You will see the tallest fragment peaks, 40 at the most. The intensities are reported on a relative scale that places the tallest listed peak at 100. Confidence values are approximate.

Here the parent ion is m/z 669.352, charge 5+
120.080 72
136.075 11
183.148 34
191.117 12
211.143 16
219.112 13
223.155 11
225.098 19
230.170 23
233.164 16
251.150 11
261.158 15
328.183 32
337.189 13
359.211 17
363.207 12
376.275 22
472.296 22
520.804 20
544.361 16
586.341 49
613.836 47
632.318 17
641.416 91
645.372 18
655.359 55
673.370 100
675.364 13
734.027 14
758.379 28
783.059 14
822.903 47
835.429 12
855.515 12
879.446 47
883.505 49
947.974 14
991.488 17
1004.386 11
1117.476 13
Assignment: [TMT6plex]-ELNSPILFAFSHLESSDGEAGRDPPAK[TMT6plex]
Certainty: 99%
Formula: C143[13C]8H234N36[15N]2O47
Calculated mass: 3341.7298 Da
Share of listed intensity explained: 89%
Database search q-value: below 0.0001
Protein: Adhesion G protein-coupled receptor E5 (ADGRE5, P48960)
Organism: Homo sapiens
Annotation: 376.275 -> y1, 544.361 -> y3, 641.416 -> y4, 520.804 -> y8++, 613.836 -> y10++, 758.379 -> y13++, 822.903 -> y14++, 879.446 -> y15++, 947.974 -> y16++, 632.318 -> y16+++, 991.488 -> y17++, 734.027 -> y19+++, 783.059 -> y20+++, 359.211 -> b1, 472.296 -> b2, 586.341 -> b3, 673.370 -> b4, 883.505 -> b6, 655.359 -> b4-H2O, 645.372 -> a4, 855.515 -> a6, 183.148 -> internal PI-CO, 191.117 -> internal FA-CO, 211.143 -> internal PI, 219.112 -> internal FA, 223.155 -> internal HL-CO, 225.098 -> internal SH, 233.164 -> internal LF-CO, 251.150 -> internal HL, 261.158 -> internal LF, 120.080 -> immonium F, 230.170 -> whole tag

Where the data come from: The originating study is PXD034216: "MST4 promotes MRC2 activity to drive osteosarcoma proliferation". This one is from Homo sapiens. Sample details: strain: SaOS-2; material: osteosarcoma cells; tmt mix: MST4 overexpression and empty vector control, three replicates each. Digestion of the proteins employed trypsin. Recorded with HCD fragmentation (instrument: Orbitrap Fusion).